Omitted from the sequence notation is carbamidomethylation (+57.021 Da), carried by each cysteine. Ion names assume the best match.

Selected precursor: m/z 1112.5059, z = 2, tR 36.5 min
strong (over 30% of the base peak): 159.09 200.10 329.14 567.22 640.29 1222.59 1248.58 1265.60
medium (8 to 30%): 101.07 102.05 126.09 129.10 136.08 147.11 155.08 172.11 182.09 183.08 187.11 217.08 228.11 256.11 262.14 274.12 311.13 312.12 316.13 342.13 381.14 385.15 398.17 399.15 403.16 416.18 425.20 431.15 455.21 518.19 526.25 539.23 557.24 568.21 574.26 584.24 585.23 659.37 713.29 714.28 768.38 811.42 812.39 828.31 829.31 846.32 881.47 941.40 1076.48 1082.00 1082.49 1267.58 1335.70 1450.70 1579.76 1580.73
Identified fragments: none
Interpretation: no confident match
Neutral mass: 2222.997 Da

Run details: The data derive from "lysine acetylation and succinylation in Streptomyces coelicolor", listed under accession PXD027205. Sampled organism(s): Streptomyces coelicolor. The sample: strain: M145; material: mycelium cells; medium: TSB with 50 mM glucose; time: log phase, 2 days. Peptides were generated by digestion with trypsin. The instrument was Q Exactive HF-X, and the fragmentation method was HCD.